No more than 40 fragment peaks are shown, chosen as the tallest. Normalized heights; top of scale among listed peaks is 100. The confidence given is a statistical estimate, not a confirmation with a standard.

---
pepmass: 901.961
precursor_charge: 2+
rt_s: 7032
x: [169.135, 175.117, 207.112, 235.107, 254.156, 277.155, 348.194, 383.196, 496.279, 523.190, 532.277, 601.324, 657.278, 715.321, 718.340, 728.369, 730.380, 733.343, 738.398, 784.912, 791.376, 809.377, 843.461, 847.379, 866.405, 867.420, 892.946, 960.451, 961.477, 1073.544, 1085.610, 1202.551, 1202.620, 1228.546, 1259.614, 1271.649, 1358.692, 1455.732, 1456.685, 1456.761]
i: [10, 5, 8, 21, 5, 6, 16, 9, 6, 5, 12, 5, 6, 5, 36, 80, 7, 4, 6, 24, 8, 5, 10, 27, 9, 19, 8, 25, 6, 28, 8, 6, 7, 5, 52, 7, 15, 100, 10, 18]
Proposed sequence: AYLPVGELLEGEEIDR (0.99)
Mods: none | Bonds covered: 11 of 15 | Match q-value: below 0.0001 | Neutral mass: 1801.907 Da
Matched peaks: y1 (175.117); a2 (207.112); b2 (235.107); int. YL (277.155); b3 (348.194); int. PVGE (383.196); int. PVGEL (496.279); y4 (532.277); b6 (601.324); y6 (718.340); y13++ (728.369); b7 (730.380); y14++ (784.912); b8 (843.461); y7 (847.379); prec-H2O++ (892.946); y8 (960.451); y9 (1073.544); y11 (1259.614); b12 (1271.649); y12 (1358.692); y13 (1455.732)

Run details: Experimental condition: organism: Hordeum vulgare; strain: Golden Promise; material: embryo; extract: phosphopeptide enrichment (HAMMOC, titania). Protease for the digest: trypsin. Instrument = TripleTOF 5600.